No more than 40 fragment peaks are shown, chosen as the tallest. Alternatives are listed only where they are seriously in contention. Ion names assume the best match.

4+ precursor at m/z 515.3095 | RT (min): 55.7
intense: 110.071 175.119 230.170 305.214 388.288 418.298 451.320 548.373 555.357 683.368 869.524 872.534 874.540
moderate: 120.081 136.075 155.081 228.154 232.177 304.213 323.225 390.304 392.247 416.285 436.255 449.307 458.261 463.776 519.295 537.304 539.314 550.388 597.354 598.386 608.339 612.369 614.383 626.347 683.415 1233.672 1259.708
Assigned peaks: 451.320 [y1], 548.373 [y2], 392.247 [b1], 539.314 [b2], 626.347 [b3], 683.368 [b4], 608.339 [b3-18], 120.081 [Imm-F], 305.214 [tag ion]
Call: [+304.2071]-SFSGPGGPSK[+304.2071]PK[+304.2071] (confidence 0.99)
Molecular formula: C75[13C]21H155N17[15N]6O25
Calculated monoisotopic mass: 2057.2091 Da
Error: -0.1 ppm
Intensity explained: 31%
Measured neutral mass: 2057.209 Da
Order taken from the database: P5-K10

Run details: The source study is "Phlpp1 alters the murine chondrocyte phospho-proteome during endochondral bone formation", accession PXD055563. The origin of the sample is Mus musculus. Recorded for this sample: material: chondrocytes; extract: total protein (unenriched); fraction: 07. For digestion, trypsin was used. The instrument in this experiment was Orbitrap Fusion Lumos.